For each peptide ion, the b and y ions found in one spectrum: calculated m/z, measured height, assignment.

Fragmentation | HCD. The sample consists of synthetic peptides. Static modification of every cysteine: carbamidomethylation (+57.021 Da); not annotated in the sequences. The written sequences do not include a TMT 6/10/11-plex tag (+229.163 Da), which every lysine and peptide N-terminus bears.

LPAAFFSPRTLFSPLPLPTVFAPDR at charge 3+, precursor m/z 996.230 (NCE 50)
mass=175.119 y=100 ann=y1
mass=290.146 y=10 ann=y2
mass=343.254 y=95 ann=b1
mass=387.199 y=56 ann=y3
mass=440.307 y=10 ann=b2
mass=458.236 y=16 ann=y4
mass=511.344 y=24 ann=b3
mass=582.381 y=47 ann=b4
mass=605.304 y=14 ann=y5
mass=608.856 y=2 ann=b9++
mass=613.351 y=3 ann=y11++
mass=659.379 y=2 ann=b10++
mass=704.373 y=10 ann=y6
mass=705.393 y=2 ann=y13++
mass=715.922 y=2 ann=b11++
mass=729.450 y=34 ann=b5
mass=789.456 y=5 ann=b12++
mass=805.420 y=5 ann=y7
mass=832.972 y=7 ann=b13++
mass=876.518 y=15 ann=b6
mass=881.498 y=1 ann=b14++
mass=902.473 y=19 ann=y8
mass=938.040 y=2 ann=b15++
mass=963.550 y=15 ann=b7
mass=1015.557 y=3 ann=y9
mass=1060.603 y=5 ann=b8
mass=1112.610 y=14 ann=y10
mass=1322.718 y=13 ann=y24++
mass=1409.779 y=4 ann=y13
mass=1556.847 y=2 ann=y14

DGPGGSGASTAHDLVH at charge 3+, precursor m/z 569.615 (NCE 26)
mass=156.077 y=100 ann=y1
mass=255.145 y=9 ann=y2
mass=310.661 y=12 ann=y5++
mass=345.197 y=5 ann=b1
mass=346.180 y=11 ann=y6++
mass=368.229 y=4 ann=y3
mass=396.704 y=8 ann=y7++
mass=402.219 y=5 ann=b2
mass=440.220 y=28 ann=y8++
mass=475.738 y=9 ann=y9++
mass=483.256 y=11 ann=y4
mass=504.249 y=14 ann=y10++
mass=547.765 y=6 ann=y11++
mass=556.293 y=8 ann=b4
mass=576.276 y=3 ann=y12++
mass=612.794 y=11 ann=b12++
mass=613.314 y=20 ann=b5
mass=620.315 y=26 ann=y5
mass=653.313 y=2 ann=y14++
mass=670.307 y=34 ann=b13++
mass=681.823 y=4 ann=y15++
mass=691.352 y=17 ann=y6
mass=700.346 y=11 ann=b6
mass=726.849 y=54 ann=b14++
mass=757.368 y=35 ann=b7
mass=776.384 y=98 ann=b15++
mass=792.400 y=15 ann=y7
mass=828.405 y=20 ann=b8
mass=879.432 y=25 ann=y8
mass=915.437 y=5 ann=b9
mass=950.469 y=2 ann=y9
mass=1007.490 y=2 ann=y10
mass=1087.522 y=7 ann=b11

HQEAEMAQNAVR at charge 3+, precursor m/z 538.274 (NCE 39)
mass=175.119 y=34 ann=y1
mass=184.118 y=6 ann=b1++
mass=248.147 y=48 ann=b2++
mass=274.187 y=7 ann=y2
mass=312.669 y=100 ann=b3++
mass=345.224 y=11 ann=y3
mass=348.187 y=66 ann=b4++
mass=367.229 y=79 ann=b1
mass=412.709 y=61 ann=b5++
mass=459.267 y=36 ann=y4
mass=478.229 y=3 ann=b6++
mass=495.288 y=27 ann=b2
mass=587.326 y=51 ann=y5
mass=624.330 y=35 ann=b3
mass=658.363 y=80 ann=y6
mass=695.367 y=24 ann=b4
mass=789.404 y=48 ann=y7
mass=824.410 y=43 ann=b5
mass=918.446 y=22 ann=y8
mass=955.451 y=6 ann=b6
mass=989.483 y=14 ann=y9

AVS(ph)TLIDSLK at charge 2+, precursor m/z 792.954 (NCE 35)
mass=301.207 y=59 ann=b1
mass=376.276 y=56 ann=y1
mass=400.276 y=48 ann=b2
mass=489.360 y=13 ann=y2
mass=576.392 y=100 ann=y3
mass=691.419 y=33 ann=y4
mass=781.406 y=5 ann=b5
mass=804.503 y=24 ann=y5
mass=894.490 y=5 ann=b6
mass=917.587 y=11 ann=y6
mass=1009.517 y=7 ann=b7
mass=1018.635 y=19 ann=y7

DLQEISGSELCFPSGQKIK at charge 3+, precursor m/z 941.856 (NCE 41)
mass=345.197 y=65 ann=b1
mass=376.276 y=35 ann=y1
mass=423.812 y=3 ann=y3++
mass=458.281 y=29 ann=b2
mass=487.842 y=2 ann=y4++
mass=489.360 y=17 ann=y2
mass=516.352 y=6 ann=y5++
mass=559.869 y=2 ann=y6++
mass=586.340 y=47 ann=b3
mass=608.395 y=28 ann=y7++
mass=681.929 y=7 ann=y8++
mass=715.382 y=100 ann=b4
mass=761.944 y=3 ann=y9++
mass=818.486 y=3 ann=y10++
mass=828.466 y=38 ann=b5
mass=846.618 y=9 ann=y3
mass=915.498 y=16 ann=b6
mass=972.520 y=9 ann=b7
mass=974.676 y=2 ann=y4
mass=1031.698 y=5 ann=y5
mass=1059.552 y=9 ann=b8
mass=1118.730 y=7 ann=y6
mass=1188.595 y=16 ann=b9
mass=1215.782 y=23 ann=y7
mass=1301.679 y=6 ann=b10
mass=1362.851 y=2 ann=y8